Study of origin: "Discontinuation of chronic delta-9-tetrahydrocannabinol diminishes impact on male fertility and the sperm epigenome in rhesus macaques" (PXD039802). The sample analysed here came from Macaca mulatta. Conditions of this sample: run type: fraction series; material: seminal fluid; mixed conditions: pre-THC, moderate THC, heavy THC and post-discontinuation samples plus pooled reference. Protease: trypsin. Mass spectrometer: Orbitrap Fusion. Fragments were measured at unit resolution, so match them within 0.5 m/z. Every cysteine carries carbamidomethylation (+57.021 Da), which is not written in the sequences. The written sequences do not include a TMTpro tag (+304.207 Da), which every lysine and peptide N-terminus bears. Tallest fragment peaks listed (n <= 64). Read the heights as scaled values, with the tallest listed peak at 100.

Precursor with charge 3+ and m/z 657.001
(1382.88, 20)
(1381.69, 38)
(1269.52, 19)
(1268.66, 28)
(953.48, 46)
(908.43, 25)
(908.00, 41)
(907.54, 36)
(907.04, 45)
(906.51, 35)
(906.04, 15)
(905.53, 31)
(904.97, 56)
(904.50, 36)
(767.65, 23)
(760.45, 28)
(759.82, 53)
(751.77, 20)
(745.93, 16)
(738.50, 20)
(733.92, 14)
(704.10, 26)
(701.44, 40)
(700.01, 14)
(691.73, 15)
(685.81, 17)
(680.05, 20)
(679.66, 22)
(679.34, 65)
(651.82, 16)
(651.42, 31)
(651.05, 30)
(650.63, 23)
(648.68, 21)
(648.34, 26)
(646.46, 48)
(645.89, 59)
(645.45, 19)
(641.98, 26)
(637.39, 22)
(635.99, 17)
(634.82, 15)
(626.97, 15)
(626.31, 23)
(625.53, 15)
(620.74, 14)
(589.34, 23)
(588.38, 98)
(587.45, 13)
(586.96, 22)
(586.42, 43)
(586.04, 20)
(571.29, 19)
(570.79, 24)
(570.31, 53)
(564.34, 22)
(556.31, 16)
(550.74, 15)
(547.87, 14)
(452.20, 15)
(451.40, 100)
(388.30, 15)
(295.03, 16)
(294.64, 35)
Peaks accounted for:
451.40: y1
588.38: y2
295.03: y2++
701.44: y3
645.89: y7++
564.34: b2
679.34: b3
953.48: b5
570.31: b6++
1268.66: b7
634.82: b7++
1381.69: b8
691.73: b8++
759.82: b9++
651.05: parent-H2O+++
589.34: y2 M+1
1269.52: b7 M+1
1382.88: b8 M+1
Peptide candidates:
1) QMDCNWELHK 99%
Mods: only the fixed ones | Molecular formula: C73[13C]14H135N19[15N]4O24S2 | Theoretical neutral mass: 1967.9843 Da | Explained intensity: 40% | Precursor neutral mass: 1967.981 Da